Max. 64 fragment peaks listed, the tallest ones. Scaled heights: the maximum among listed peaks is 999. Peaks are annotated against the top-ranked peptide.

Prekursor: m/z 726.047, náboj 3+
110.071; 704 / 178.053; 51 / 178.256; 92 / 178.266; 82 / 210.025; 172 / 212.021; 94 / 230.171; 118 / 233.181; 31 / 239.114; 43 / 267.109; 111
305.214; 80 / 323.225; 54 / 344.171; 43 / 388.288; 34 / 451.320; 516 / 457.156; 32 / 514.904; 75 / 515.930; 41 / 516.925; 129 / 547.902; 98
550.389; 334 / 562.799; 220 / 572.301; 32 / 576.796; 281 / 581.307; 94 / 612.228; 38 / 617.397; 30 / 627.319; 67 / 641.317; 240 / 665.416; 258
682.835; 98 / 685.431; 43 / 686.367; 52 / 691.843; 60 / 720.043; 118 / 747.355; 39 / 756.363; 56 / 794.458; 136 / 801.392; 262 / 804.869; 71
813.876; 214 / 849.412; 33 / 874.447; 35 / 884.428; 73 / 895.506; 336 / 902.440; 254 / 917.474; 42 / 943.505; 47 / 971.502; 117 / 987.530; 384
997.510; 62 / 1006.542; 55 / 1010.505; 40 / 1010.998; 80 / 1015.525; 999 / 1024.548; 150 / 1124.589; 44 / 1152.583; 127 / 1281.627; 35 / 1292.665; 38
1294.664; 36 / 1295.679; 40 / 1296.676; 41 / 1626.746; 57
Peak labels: {"y1+ +K[TMTpro]": 451.320, "y2+ +V": 550.389, "y3+ +D": 665.416, "y4+ +E": 794.458, "y5+ +T": 895.506, "y6+ +E": 1024.548, "y7++ +H": 581.307, "b6+": 686.367, "b7+ +D": 801.392, "b8+ +T": 902.440, "b9+ +L": 1015.525, "b10+ +H": 1152.583, "b10++": 576.796, "b11+ +E": 1281.627, "b11++": 641.317, "b12++ +T": 691.843, "b13++ +E": 756.363, "b14+ +D": 1626.746, "b14++": 813.876, "y6-H2O+": 1006.542, "y7-H2O++": 572.301, "b8-H2O+": 884.428, "b9-H2O+": 997.510, "b12-H2O++": 682.835, "b13-H2O++": 747.355, "b14-H2O++": 804.869, "a8+": 874.447, "a9+": 987.530, "a10+": 1124.589, "prec-H2O+++": 720.043, "HE-CO internal": 239.114, "HE internal": 267.109, "imm(H)": 110.071, "tag ion": 305.214}
What it could be: {"LGLMRDDTLHETEDVK[TMTpro]": "99%"}
Formula: C86[13C]7H155N23[15N]2O32S
Explained intensity: 76%
Cleavages seen: 10 of 15
From protein: Cytochrome b-c1 complex subunit 7 (Uqcrb, Q9D855)
Position in protein: 30-45
Precursor neutral mass: 2175.119 Da

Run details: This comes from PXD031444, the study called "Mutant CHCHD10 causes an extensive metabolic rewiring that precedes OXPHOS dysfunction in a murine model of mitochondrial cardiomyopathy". Biological source: Mus musculus. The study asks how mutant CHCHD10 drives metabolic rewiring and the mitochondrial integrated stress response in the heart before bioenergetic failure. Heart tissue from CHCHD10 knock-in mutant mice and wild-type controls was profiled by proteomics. enzyme=trypsin. MS instrument: Orbitrap Fusion Lumos | fragmentation: HCD.